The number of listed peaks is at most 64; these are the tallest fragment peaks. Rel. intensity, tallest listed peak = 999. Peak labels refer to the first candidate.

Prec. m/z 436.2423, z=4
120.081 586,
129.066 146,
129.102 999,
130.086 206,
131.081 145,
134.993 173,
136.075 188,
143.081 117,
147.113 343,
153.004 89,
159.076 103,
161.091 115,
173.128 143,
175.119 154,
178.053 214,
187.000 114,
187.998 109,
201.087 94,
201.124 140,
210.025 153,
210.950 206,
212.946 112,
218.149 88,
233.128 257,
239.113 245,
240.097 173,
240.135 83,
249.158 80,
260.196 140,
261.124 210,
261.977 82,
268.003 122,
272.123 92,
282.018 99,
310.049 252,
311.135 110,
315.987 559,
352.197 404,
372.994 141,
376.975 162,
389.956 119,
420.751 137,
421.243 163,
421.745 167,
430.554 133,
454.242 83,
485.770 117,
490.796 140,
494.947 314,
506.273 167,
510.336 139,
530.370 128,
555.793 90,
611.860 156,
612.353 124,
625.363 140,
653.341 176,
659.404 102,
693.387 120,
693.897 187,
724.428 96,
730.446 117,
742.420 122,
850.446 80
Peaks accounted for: y1 +K = 147.113 | y2 +I = 260.196 | y4 +HL = 510.336 | y5 +D = 625.363 | y6 +V = 724.428 | y8^2 +KQ = 490.796 | y10^2 +IE = 611.860 | y11^2 +Y = 693.387 | y12^3 +P = 494.947 | b2 +AS = 159.076 | y1-18 = 129.102 | y1-17 = 130.086 | a2 = 131.081 | Y immonium = 136.075
Shortlist:
#1 ASTPYIEKQVDHLIK (99%)
PTMs: none; Chemical formula: C79H128N20O24; Monoisotopic mass: 1740.9410 Da; Mass error: -0.5 ppm; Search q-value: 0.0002; Protein: FAST kinase domain-containing protein 4 (TBRG4, Q969Z0); Location: 63-77; Protein's organism: Homo sapiens
Likely interfering peptide: THLPGFVEQAEALKAK [z=4] - y2 = 218.149 | b2 = 239.113 | b3 = 352.197 | b5 = 506.273 | b6 = 653.341 | y6 = 659.404 | y7 = 730.446

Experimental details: The study covers Homo sapiens and Mus musculus. Enzyme used for proteolysis: trypsin. Mass spectrometer used: Q Exactive.